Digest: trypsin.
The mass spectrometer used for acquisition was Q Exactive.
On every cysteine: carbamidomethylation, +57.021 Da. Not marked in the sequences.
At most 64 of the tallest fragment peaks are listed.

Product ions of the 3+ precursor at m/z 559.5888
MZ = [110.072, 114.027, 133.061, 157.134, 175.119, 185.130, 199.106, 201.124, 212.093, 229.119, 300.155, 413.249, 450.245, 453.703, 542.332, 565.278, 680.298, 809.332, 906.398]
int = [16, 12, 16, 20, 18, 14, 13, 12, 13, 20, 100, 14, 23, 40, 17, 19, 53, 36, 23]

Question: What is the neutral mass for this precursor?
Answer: The expression (m/z − 1.00728) × 3 evaluates to 1675.745 Da.

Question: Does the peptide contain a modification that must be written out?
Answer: Yes. On the peptide: a diglycine remnant of ubiquitin on K3.

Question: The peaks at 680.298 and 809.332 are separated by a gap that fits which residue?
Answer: For a gap of 129.034, the match is glutamate (E), with residue mass 129.043.

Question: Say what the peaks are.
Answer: 680.298 (y5), 453.703 (y7^2), 809.332 (y6), 906.398 (y7), 450.245 (y3), 565.278 (y4), 175.119 (y1), 413.249 (internal-K(gg)AV)

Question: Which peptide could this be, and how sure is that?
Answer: DQK(gg)AVDPEDDFQR
Certainty: very high, 99%
Alternative assignments: nothing close

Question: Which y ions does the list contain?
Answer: y1, y3, y4, y5, y6 and y7.